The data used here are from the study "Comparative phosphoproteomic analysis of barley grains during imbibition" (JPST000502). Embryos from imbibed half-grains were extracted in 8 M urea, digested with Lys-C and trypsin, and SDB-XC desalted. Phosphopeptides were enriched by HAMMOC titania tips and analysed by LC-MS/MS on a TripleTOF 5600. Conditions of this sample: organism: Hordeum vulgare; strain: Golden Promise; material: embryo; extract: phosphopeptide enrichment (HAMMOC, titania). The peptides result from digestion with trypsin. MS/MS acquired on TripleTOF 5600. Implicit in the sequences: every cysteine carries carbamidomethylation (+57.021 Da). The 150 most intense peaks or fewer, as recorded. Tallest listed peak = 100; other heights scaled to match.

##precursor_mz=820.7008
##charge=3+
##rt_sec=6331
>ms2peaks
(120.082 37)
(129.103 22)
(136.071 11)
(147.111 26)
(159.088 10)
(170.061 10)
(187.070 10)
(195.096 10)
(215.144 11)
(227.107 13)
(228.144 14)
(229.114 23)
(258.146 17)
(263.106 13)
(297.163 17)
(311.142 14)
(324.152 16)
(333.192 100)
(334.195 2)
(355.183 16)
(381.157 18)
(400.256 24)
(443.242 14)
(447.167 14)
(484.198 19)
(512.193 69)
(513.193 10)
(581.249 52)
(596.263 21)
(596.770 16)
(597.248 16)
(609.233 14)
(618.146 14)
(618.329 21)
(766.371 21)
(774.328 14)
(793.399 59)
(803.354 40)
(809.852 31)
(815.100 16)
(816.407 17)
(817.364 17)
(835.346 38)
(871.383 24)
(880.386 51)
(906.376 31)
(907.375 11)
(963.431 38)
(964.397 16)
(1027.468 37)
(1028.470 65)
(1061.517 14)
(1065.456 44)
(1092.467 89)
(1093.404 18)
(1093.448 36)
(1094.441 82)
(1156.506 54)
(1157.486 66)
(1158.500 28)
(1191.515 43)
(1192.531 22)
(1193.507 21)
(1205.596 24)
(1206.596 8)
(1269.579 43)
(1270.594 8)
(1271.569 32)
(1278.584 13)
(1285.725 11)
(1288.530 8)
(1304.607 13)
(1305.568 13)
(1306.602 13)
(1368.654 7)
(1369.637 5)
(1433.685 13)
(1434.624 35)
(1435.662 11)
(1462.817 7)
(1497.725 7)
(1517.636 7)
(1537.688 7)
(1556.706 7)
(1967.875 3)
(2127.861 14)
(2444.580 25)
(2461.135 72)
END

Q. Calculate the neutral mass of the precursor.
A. Computed: 2459.081 Da. Method: (m/z − 1.00728) × 3.

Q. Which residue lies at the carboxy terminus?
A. The residue is lysine (K).

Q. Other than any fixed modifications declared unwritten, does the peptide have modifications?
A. Yes. The peptide carries the following: oxidation on M17.

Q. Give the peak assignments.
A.
- 147.111: y1 +K
- 333.192: y2 +W
- 618.329: y5 +EGV
- 880.386: y7 +DM(ox)
- 1027.468: y8 +F
- 1156.506: y9 +E
- 1269.579: y10 +L
- 1368.654: y11 +V
- 1497.725: y12 +E
- 381.157: b4
- 512.193: b5 +M
- 609.233: b6 +P
- 835.346: b8 +PE
- 906.376: b9 +A
- 1191.515: b12 +GEV
- 596.263: b12^2
- 1304.607: b13 +L
- 2127.861: b20
- 1157.486: b21^2 +W
- 129.103: y1-18
- 1537.688: y13-17
- 484.198: a5
- 581.249: a6
- 120.082: Imm-F
- 334.195: y2 13C
- 513.193: b5 13C
- 907.375: b9 13C

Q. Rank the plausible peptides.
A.
#1 DGAHMPPEAGEVLEFDM(ox)EGVWK	99%

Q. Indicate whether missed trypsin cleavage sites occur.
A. No missed sites.

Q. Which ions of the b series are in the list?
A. b4, b5, b6, b8, b9, b12, b13, b20 and b21.